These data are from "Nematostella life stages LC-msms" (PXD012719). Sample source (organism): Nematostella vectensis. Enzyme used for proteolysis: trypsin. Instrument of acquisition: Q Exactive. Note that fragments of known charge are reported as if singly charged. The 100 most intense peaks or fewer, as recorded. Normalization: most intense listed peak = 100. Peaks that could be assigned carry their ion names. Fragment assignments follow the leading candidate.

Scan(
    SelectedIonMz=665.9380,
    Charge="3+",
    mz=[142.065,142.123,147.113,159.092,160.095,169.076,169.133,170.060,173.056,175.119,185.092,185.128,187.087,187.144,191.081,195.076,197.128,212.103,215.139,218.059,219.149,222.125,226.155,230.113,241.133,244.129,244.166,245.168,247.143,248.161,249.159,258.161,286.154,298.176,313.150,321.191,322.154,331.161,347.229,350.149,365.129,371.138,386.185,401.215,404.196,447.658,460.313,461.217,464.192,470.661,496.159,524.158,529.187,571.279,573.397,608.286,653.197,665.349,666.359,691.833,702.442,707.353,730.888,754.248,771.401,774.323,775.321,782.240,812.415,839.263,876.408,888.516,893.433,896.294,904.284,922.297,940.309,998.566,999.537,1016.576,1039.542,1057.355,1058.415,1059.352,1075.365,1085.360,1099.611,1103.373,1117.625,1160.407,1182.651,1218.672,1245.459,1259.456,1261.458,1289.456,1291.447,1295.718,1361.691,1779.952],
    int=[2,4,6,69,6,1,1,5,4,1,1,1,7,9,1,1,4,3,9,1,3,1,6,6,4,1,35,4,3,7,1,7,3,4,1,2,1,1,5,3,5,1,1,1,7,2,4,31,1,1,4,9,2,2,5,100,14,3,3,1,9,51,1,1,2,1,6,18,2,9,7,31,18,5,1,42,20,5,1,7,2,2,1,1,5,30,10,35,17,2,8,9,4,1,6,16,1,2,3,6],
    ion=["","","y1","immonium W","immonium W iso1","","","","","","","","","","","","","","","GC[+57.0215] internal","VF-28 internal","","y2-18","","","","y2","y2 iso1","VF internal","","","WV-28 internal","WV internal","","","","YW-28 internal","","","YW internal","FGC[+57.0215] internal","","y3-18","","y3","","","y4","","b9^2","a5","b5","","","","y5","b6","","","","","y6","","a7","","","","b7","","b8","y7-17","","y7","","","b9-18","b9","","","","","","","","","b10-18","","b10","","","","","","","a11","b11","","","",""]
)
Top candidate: C[+39.9949]EGGHEEGTYWVFGC[+57.0215]PK
Reliability: 70%
Observed mass: 1994.792 Da